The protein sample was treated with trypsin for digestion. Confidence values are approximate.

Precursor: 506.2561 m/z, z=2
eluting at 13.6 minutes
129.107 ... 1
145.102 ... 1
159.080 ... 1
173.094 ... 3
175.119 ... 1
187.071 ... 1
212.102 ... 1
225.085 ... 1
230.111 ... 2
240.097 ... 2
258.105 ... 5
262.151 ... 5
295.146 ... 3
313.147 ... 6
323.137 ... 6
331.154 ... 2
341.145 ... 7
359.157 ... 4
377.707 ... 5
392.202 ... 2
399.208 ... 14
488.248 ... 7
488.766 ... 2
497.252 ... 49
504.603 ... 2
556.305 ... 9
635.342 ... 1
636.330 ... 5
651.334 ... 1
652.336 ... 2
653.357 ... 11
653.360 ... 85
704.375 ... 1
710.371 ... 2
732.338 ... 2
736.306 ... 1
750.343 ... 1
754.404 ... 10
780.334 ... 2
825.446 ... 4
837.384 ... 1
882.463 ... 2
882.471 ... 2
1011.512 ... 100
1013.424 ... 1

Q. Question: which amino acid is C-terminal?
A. R (arginine).

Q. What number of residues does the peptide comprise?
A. 8 residues long.

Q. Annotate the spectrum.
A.
y1 +R: 175.12
y2 +S: 262.15
y3 +H: 399.21
y6 +ARQ: 754.40
y6++: 377.71
y7 +Q: 882.46
b2 +EQ: 258.11
b7: 837.38
b2-H2O: 240.10
a2: 230.11
precursor-H2O++: 497.25
precursor: 1011.51

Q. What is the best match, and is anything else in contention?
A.
#1 EQARQHSR (high)

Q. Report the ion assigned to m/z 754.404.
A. Assignment for m/z 754.404: y6, i.e. the last 6 residues (ARQHSR), charge 1+.

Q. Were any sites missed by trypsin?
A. The missed-cleavage count is 1, with no cut after R4.